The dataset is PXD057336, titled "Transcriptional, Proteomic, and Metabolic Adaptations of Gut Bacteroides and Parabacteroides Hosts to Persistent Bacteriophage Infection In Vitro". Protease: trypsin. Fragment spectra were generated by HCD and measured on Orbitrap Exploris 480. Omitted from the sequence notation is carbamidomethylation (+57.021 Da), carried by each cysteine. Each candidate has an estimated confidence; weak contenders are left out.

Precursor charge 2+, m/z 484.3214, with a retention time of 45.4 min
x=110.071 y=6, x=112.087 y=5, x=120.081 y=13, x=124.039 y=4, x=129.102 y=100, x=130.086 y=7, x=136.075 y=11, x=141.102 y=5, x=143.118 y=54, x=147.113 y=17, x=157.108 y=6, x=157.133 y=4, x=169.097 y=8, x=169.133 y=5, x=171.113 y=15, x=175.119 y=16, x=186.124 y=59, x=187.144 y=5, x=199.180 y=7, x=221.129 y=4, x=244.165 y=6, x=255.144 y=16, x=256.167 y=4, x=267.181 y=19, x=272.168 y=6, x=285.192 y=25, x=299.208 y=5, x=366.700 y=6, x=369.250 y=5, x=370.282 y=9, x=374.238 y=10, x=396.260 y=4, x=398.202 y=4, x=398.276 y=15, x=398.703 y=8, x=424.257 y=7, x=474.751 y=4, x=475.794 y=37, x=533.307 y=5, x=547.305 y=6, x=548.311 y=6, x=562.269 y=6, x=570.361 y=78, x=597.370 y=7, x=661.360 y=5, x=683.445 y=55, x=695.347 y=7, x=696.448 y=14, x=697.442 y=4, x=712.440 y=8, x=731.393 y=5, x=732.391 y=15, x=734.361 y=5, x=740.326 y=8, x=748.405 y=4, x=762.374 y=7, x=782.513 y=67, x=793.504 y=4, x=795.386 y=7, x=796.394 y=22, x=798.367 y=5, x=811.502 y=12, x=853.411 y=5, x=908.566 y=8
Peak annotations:
147.11: y1 +K
374.24: y4 +GGI
570.36: y6 +PV
683.45: y7 +L
782.51: y8 +V
186.12: b2 +GK
285.19: b3 +V
398.28: b4 +L
129.10: y1-H2O
130.09: y1-NH3
299.21: y3-H2O
169.10: b2-NH3
267.18: b3-H2O
370.28: a4
424.26: internal PVGGI
Best match: GKVLPVGGIK - 0.90
Modifications: none | Theoretical neutral mass: 966.6226 Da | Precursor error: +5.8 ppm | Explained intensity: 53% | Backbone bonds with an ion: 5 of 9 | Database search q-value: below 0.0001 | Residues the ladder does not order: G1-K2, P5-V6, G7-I9